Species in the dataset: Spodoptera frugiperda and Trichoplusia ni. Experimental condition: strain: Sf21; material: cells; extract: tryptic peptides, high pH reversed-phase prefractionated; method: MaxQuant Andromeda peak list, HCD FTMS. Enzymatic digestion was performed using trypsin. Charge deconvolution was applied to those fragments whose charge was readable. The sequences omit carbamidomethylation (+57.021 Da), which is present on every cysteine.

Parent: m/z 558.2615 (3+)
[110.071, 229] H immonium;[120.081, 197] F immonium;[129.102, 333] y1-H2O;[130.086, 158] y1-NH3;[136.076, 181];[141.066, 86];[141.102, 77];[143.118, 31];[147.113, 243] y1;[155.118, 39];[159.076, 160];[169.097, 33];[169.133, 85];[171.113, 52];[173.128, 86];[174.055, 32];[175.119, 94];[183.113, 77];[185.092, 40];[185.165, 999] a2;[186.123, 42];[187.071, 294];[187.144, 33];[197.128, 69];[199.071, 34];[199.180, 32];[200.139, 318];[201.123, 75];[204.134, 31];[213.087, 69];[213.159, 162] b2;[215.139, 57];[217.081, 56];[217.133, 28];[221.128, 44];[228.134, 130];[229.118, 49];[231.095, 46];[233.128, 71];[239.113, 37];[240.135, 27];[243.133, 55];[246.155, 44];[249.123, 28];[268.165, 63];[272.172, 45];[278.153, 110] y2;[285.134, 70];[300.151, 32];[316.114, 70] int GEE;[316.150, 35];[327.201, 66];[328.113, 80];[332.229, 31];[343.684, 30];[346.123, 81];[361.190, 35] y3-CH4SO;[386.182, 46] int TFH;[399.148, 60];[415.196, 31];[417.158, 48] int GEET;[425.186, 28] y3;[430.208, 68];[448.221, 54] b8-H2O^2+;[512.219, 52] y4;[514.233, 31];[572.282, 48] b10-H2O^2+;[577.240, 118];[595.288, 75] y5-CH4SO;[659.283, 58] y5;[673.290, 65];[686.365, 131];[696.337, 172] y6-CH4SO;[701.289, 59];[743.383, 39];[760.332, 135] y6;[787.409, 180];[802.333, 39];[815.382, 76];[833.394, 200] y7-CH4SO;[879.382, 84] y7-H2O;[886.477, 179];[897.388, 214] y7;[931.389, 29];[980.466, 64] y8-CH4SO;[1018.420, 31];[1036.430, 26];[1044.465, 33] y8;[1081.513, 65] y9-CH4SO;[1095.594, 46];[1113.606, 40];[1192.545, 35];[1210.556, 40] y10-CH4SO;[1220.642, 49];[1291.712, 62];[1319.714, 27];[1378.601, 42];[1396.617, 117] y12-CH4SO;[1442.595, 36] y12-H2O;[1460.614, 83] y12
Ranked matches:
- VIGEETFHTFSM[Oxidation]MK (95%)
Modified residues: oxidation on M12 | Mass error: -0.6 ppm | Share of listed intensity explained: 47% | Bond coverage: 9 of 13 | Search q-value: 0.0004 | Neutral mass: 1671.763 Da | Order not fixed by the main ion series: V1-I2, G3-T6